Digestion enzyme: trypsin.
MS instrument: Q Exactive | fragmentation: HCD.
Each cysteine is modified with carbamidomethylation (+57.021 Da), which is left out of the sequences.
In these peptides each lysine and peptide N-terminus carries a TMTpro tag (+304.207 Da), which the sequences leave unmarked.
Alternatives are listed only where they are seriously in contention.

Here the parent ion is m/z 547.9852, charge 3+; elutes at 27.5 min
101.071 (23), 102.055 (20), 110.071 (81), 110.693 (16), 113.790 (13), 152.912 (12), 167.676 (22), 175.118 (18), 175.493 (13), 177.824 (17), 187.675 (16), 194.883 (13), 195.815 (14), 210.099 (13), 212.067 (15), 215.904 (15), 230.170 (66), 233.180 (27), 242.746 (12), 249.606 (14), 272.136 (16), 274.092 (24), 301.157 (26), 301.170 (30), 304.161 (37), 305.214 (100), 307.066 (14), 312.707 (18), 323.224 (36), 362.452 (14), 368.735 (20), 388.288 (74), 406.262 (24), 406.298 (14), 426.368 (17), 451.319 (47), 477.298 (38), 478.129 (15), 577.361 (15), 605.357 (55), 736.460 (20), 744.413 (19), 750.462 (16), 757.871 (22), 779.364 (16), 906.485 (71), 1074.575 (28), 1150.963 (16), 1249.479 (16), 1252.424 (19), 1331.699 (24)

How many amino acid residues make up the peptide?
A total of 9 residues.

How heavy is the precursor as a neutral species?
1640.934 Da, the result of (m/z minus 1.00728) times 3.

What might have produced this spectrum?
TAQVSDERK
Confidence in the match: probable, 90%
Also possible: nothing close

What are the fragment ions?
ion	m/z
imm(Q)	101.071
imm(E)	102.055
whole tag	305.214
y(3)++	368.735
b(1)+	406.262
y(1)+	451.319
b(2)+	477.298
a(3)+	577.361
b(3)+	605.357
y(3)+	736.460
b(6)+	906.485

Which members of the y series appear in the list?
y1 and y3.